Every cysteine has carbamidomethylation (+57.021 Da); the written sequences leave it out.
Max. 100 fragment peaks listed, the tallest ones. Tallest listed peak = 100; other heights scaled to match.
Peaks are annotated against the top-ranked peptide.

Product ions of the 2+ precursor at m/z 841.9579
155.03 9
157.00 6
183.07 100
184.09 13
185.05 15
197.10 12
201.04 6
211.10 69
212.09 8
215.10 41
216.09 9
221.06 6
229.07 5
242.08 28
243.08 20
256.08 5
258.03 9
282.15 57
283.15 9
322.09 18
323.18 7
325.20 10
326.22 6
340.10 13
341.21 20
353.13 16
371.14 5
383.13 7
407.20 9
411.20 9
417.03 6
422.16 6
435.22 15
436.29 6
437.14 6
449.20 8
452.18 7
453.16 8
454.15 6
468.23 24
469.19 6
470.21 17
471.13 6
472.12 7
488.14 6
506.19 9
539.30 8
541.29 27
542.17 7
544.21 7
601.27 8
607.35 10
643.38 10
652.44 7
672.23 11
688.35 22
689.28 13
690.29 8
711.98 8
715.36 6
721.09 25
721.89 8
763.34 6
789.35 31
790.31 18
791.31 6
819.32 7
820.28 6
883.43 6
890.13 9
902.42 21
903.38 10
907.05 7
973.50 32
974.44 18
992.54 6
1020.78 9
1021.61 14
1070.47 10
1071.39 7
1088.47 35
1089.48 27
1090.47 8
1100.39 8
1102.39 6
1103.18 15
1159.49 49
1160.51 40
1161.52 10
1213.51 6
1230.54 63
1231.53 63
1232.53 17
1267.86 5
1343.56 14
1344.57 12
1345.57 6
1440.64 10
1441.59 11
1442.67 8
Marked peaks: y1 = 155.03, a2 = 215.10, y2 = 242.08, b2 = 243.08, b3-18 = 322.09, b3 = 340.10, y3 = 341.21, b4-18 = 435.22, y4-18 = 452.18, y4 = 470.21, y4+i = 471.13, b5-18 = 506.19, y5 = 541.29, y5+i = 542.17, y13^2 = 672.23, y6 = 688.35, y14^2 = 721.09, b8-18 = 763.34, y7 = 789.35, y7+i = 790.31, y8 = 902.42, y8+i = 903.38, y9 = 973.50, y9+i = 974.44, y10-18 = 1070.47, y10 = 1088.47, y10+i = 1089.48, y11 = 1159.49, y11+i = 1160.51, y12 = 1230.54, y13 = 1343.56, y13+i = 1344.57, y14 = 1440.64, b14 = 1441.59, b14+i = 1442.67
Likeliest peptide: ELPLAADALTFAEVSK[Label:13C(6)15N(2)] - confident
Modified residues: a heavy SILAC label on K16
Theoretical neutral mass: 1681.9018 Da
Precursor error: -0.3 ppm
Intensity explained: 47%
Bonds covered: 14 of 15
Protein: Plakophilin-3 (PKP3, Q9Y446)

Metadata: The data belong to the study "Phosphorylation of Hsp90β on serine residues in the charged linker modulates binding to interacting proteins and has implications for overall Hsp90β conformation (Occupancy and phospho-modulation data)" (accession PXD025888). The material is from Homo sapiens. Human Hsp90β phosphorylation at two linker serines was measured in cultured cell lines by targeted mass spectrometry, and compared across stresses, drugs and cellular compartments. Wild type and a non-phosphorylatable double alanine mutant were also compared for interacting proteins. Instrument used: Orbitrap Fusion. Low-resolution MS/MS; allow 0.5 m/z on fragment masses.